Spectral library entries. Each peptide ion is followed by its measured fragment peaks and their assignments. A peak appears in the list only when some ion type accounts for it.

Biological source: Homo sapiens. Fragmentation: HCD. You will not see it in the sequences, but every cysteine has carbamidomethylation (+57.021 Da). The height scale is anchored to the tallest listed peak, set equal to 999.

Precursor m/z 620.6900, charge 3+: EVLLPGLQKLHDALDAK
- [102.055,101] "a(1)"
- [110.071,128] "immonium H"
- [127.086,52] "internal PG-CO"
- [129.102,303] "y(1)-H2O"
- [130.086,74] "y(1)-NH3"
- [143.117,52] "internal GL-CO"
- [147.112,144] "y(1)"
- [155.081,132] "internal PG"
- [171.112,89] "internal GL"
- [199.179,122] "internal LL-CO"
- [200.139,78] "y(2)-H2O"
- [201.122,560] "a(2)"
- [211.106,98] "b(2)-H2O"
- [218.149,473] "y(2)"
- [227.174,79] "internal LL"
- [229.117,547] "b(2)"
- [242.148,361] "internal LQ"
- [268.164,98] "internal LPG"
- [324.190,225] "b(3)-H2O"
- [333.174,79] "y(3)"
- [342.200,347] "b(3)"
- [396.223,97] "internal PGLQ"
- [517.296,123] "y(5)"
- [524.320,71] "internal PGLQK"
- [632.323,78] "y(6)"
- [637.396,51] "internal PGLQKL"
- [654.866,86] "y(12)++"
- [694.384,72] "y(13)-H2O++"
- [694.878,56] "y(13)-NH3++"
- [703.390,999] "y(13)++"
- [759.936,108] "y(14)++"
- [769.380,145] "y(7)"
- [816.468,48] "y(15)++"
- [882.468,97] "y(8)"
- [1010.548,74] "y(9)"
Confidence: 0.99

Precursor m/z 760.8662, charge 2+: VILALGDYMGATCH
- [110.072,88] "immonium H"
- [136.076,62] "immonium Y"
- [143.118,60] "internal LG-CO"
- [155.081,35] "internal AT-H2O"
- [156.077,235] "y(1)"
- [157.134,137] "internal LA-CO"
- [171.113,59] "internal LG"
- [173.092,34] "internal AT"
- [185.129,304] "internal LA"
- [185.165,831] "a(2)"
- [199.181,117] "internal IL-CO"
- [213.160,999] "b(2)"
- [227.175,118] "internal IL"
- [242.152,57] "internal ALG"
- [286.139,45] "internal LGD"
- [298.097,54] "y(2)-H2O"
- [298.213,256] "internal ILA"
- [316.107,209] "y(2)"
- [326.244,545] "b(3)"
- [357.177,39] "internal ALGD"
- [369.287,133] "a(4)"
- [397.281,427] "b(4)"
- [411.298,48] "internal ILAL"
- [417.156,226] "y(3)"
- [488.192,87] "y(4)"
- [545.214,364] "y(5)"
- [562.725,36] "y(10)++"
- [676.254,197] "y(6)"
- [839.316,203] "y(7)"
- [954.345,112] "y(8)"
- [993.349,50] "y(9)-H2O"
- [1011.365,639] "y(9)"
- [1124.450,298] "y(10)"
- [1195.487,231] "y(11)"
- [1308.571,161] "y(12)"
Confidence: 0.99

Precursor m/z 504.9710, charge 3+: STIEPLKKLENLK
- [102.055,229] "immonium E"
- [129.102,987] "y(1)-H2O"
- [130.086,78] "y(1)-NH3"
- [147.112,268] "y(1)"
- [161.091,500] "a(2)"
- [189.086,464] "b(2)"
- [242.185,130] "y(2)-H2O"
- [260.195,140] "y(2)"
- [284.158,163] "b(3)-H2O"
- [541.848,999] "y(9)++"
- [597.364,495] "y(10)-H2O++"
- [606.370,322] "y(10)++"
- [616.363,205] "y(5)"
- [662.913,300] "y(11)++"
- [744.460,314] "y(6)"
- [872.545,121] "y(7)"
- [1082.679,195] "y(9)"
Confidence: 0.99

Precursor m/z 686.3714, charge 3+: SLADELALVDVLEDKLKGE
- [102.055,23] "immonium E"
- [157.133,70] "internal LA-CO"
- [173.128,999] "a(2)"
- [185.128,112] "internal LA"
- [187.071,86] "y(2)-H2O"
- [201.122,386] "b(2)"
- [215.137,20] "internal EL-CO"
- [243.134,44] "internal EL"
- [245.076,97] "internal DE"
- [272.159,25] "b(3)"
- [298.211,23] "internal LAL"
- [300.154,19] "internal LAD"
- [314.170,21] "internal ELA"
- [316.112,91] "internal ADE"
- [328.187,39] "internal LVD"
- [333.175,58] "y(3)"
- [358.159,95] "internal DEL"
- [429.196,138] "internal LADE"
- [574.350,66] "y(5)"
- [622.842,22] "y(11)++"
- [689.383,24] "y(6)"
- [714.897,23] "y(13)++"
- [771.433,27] "y(14)++"
- [800.409,18] "y(7)-H2O"
- [813.429,27] "b(8)"
- [818.421,51] "y(7)"
- [912.497,18] "b(9)"
- [928.982,19] "y(17)++"
- [931.503,77] "y(8)"
- [1030.574,56] "y(9)"
- [1145.595,107] "y(10)"
- [1244.670,77] "y(11)"
Confidence: 0.99

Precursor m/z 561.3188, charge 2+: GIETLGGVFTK
- [120.082,94] "immonium F"
- [129.103,111] "y(1)-H2O"
- [130.087,38] "y(1)-NH3"
- [143.119,999] "a(2)"
- [147.114,104] "y(1)"
- [171.114,409] "b(2)"
- [187.146,615] "internal TL-CO"
- [197.131,20] "internal TL-H2O"
- [213.089,109] "internal ET-H2O"
- [214.120,27] "internal GGV"
- [215.140,77] "internal TL"
- [230.151,26] "y(2)-H2O"
- [231.098,33] "internal ET"
- [248.163,218] "y(2)"
- [249.125,25] "internal FT"
- [300.158,98] "b(3)"
- [361.221,26] "y(7)++"
- [383.196,118] "b(4)-H2O"
- [395.232,308] "y(3)"
- [401.206,86] "b(4)"
- [496.278,48] "b(5)-H2O"
- [551.322,170] "y(5)"
- [608.345,966] "y(6)"
- [721.431,340] "y(7)"
- [822.479,453] "y(8)"
- [933.517,187] "y(9)-H2O"
- [951.520,426] "y(9)"
Confidence: 0.99